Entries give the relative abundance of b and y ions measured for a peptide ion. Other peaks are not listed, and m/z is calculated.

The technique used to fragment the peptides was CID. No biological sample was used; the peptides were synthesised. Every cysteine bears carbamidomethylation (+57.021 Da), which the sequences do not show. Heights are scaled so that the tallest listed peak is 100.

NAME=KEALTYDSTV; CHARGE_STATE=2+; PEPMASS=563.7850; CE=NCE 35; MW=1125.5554
mass/charge, Rel. Int. [%], Ion
219.13, 20, y2
258.14, 12, b2
306.17, 10, y3
329.18, 10, b3
411.21, 1, b7++
421.19, 20, y4
442.27, 100, b4
454.72, 3, b8++
505.25, 47, b9++
543.31, 82, b5
584.26, 52, y5
685.30, 78, y6
706.38, 59, b6
798.39, 14, y7
821.40, 35, b7
869.43, 5, y8
908.44, 40, b8
1009.48, 78, b9

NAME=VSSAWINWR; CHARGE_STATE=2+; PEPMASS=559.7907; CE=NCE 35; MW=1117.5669
mass/charge, Rel. Int. [%], Ion
175.12, 3, y1
187.11, 10, b2
274.14, 2, b3
345.18, 15, b4
361.20, 17, y2
387.71, 12, y5++
423.22, 2, y6++
466.74, 25, y7++
475.24, 60, y3
510.26, 12, y8++
531.26, 37, b5
588.33, 85, y4
644.34, 23, b6
758.38, 8, b7
774.40, 100, y5
845.44, 22, y6
932.47, 57, y7
944.46, 3, b8
1019.51, 10, y8

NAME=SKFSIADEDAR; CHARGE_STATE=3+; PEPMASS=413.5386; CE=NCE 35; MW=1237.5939
mass/charge, Rel. Int. [%], Ion
175.12, 7, y1
216.13, 16, b2
225.62, 3, b4++
245.62, 10, y4++
246.16, 19, y2
282.16, 15, b5++
303.13, 100, y5++
317.68, 64, b6++
338.65, 82, y6++
361.18, 43, y3
363.20, 4, b3
375.20, 47, b7++
395.19, 34, y7++
438.71, 4, y8++
439.72, 28, b8++
450.23, 10, b4
490.23, 42, y4
497.23, 22, b9++
512.24, 24, y9++
532.75, 8, b10++
563.32, 60, b5
576.29, 2, y10++
605.25, 85, y5
634.36, 29, b6
676.29, 23, y6
749.38, 7, b7

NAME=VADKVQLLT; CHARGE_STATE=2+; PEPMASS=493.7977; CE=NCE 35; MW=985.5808
mass/charge, Rel. Int. [%], Ion
171.11, 4, b2
233.15, 7, y2
286.14, 2, b3
346.23, 5, y3
351.23, 1, y6++
377.73, 12, b7++
408.74, 2, y7++
414.23, 5, b4
434.27, 100, b8++
444.26, 2, y8++
474.29, 7, y4
513.30, 5, b5
573.36, 3, y5
641.36, 15, b6
701.46, 2, y6
754.45, 37, b7
816.48, 21, y7
867.53, 32, b8
887.52, 4, y8

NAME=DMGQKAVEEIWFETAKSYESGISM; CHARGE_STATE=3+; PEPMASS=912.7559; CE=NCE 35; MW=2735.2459
mass/charge, Rel. Int. [%], Ion
494.23, 4, y5
623.27, 3, y6
644.31, 2, b11++
651.80, 1, y12++
717.84, 3, b12++
725.33, 2, y13++
730.36, 1, b7
782.36, 4, b13++
786.33, 2, y7
832.88, 4, b14++
859.40, 7, b8
868.40, 9, b15++
873.37, 6, y8
932.45, 6, b16++
975.97, 8, b17++
988.44, 1, b9
1001.46, 4, y9
1003.96, 1, y17++
1057.50, 18, b18++
1072.50, 2, y10
1101.52, 4, b10
1122.02, 39, b19++
1165.54, 12, b20++
1194.05, 52, b21++
1250.59, 100, b22++
1287.60, 2, b11
1294.10, 3, b23++